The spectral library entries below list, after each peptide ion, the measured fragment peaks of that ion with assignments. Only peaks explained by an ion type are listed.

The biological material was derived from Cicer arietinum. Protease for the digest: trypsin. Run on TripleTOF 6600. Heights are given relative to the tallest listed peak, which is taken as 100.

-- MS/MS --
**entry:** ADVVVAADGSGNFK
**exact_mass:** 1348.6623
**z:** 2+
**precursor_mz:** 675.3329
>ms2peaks
129.103	7 "y1-H2O+"
130.087	6 "y1-NH3+"
147.111	10 "y1+"
187.071	12 "b2+"
258.147	12 "a3+"
286.141	100 "b3+"
294.183	8 "y2+"
314.169	17 "DVV internal"
357.174	7 "VAAD internal"
357.212	19 "a4+"
385.208	59 "b4+"
408.229	7 "y3+"
465.247	12 "y4+"
484.276	16 "b5+"
552.276	10 "y5+"
555.310	8 "b6+"
609.297	38 "y6+"
724.324	39 "y7+"
777.352	6 "y8-H2O+"
795.363	65 "y8+"
848.385	9 "y9-H2O+"
866.400	84 "y9+"
965.466	86 "y10+"
1064.540	34 "y11+"
Conf.: 90%